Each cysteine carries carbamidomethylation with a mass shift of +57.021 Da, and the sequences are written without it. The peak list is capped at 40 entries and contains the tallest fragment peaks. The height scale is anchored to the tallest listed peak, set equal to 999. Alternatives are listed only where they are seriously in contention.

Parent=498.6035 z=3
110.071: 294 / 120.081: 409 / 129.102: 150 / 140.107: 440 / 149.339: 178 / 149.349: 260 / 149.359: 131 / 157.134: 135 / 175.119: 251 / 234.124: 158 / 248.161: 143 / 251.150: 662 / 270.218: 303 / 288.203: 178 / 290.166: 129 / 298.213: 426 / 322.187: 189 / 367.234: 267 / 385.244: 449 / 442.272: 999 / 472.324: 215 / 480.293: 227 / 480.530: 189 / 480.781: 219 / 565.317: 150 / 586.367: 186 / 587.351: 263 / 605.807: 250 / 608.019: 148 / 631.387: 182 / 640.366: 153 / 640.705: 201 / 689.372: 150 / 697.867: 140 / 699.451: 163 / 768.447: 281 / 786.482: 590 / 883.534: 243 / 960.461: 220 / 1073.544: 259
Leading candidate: VALHLDEEDK(prop)LR (prob. 90%)
Theoretical neutral mass: 1492.7886 Da | Precursor error: +0.1 ppm | Matched intensity: 20% | Cleavages seen: 8 of 11 | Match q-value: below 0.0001 | Protein's organism: Homo sapiens | Residues whose order the peaks leave open: A2-L3, D6-E8
Annotated peaks:
- 175.119: y1
- 288.203: y2
- 472.324: y3
- 587.351: y4
- 960.461: y7
- 1073.544: y8
- 605.807: y9 2+
- 697.867: y11 2+
- 110.071: imm. H

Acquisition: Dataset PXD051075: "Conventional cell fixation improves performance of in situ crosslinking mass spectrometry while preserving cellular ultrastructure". The study covers Escherichia coli and Homo sapiens. Proteolytic enzyme: trypsin. Spectra were recorded on Orbitrap Eclipse using HCD fragmentation.